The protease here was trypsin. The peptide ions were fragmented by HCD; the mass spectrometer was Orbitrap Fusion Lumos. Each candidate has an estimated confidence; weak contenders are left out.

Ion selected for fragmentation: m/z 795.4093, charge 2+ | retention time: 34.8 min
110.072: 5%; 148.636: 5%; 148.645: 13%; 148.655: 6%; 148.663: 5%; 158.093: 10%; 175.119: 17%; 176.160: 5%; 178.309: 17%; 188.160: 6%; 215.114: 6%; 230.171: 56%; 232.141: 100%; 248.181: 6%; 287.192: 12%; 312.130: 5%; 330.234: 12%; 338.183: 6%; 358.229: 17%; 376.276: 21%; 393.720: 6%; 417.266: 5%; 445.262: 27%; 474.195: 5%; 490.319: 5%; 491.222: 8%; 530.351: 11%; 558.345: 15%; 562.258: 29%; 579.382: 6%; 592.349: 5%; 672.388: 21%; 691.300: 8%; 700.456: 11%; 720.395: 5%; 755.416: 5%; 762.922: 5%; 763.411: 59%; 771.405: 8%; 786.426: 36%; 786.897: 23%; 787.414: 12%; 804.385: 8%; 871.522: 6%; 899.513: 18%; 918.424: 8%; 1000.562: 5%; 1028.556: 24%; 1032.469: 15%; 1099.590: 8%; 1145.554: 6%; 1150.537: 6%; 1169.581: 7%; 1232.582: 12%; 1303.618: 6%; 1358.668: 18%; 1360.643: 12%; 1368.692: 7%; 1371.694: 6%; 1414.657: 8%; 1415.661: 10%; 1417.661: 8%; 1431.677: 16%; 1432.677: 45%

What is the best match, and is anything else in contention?
[+229.1629]-GASINNLEAGSDGR (near certain)

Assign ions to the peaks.
158.093 y1-NH3; 175.119 y1; 215.114 y2-NH3; 230.171 whole tag; 232.141 y2; 287.192 b1; 330.234 a2; 358.229 b2; 417.266 a3; 445.262 b3; 474.195 y5-NH3; 491.222 y5; 530.351 a4; 558.345 b4; 562.258 y6; 672.388 b5; 691.300 y7; 786.426 b6; 786.897 precursor-NH3²⁺; 804.385 y8; 871.522 a7; 899.513 b7; 918.424 y9; 1000.562 a8; 1028.556 b8; 1032.469 y10; 1099.590 b9; 1145.554 y11; 1232.582 y12; 1303.618 y13; 1358.668 b12